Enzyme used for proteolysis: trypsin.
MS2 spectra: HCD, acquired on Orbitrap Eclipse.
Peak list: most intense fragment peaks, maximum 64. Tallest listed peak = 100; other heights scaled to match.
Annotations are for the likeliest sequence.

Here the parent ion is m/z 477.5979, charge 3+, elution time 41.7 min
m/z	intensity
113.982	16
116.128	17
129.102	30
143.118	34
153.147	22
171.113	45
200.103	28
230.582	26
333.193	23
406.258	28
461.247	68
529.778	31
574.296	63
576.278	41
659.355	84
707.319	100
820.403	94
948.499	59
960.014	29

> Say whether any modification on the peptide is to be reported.
Nope.

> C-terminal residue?
Residue: arginine (R).

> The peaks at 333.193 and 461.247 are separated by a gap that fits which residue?
Observed difference: 128.054. Matching residue: glutamine (Q). Residue mass: 128.059.

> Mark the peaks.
{"a2+": 143.118, "b2+": 171.113, "internal AQ": 200.103, "y3+": 333.193, "y4+": 461.247, "y9-H2O++": 529.778, "y10++": 574.296, "y5+": 576.278, "y12++": 659.355, "y6+": 707.319, "y7+": 820.403, "y8+": 948.499}

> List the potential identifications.
LGLAQKLMDQASR
Assignment confidence: 0.99

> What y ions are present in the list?
y3, y4, y5, y6, y7, y8, y10 and y12.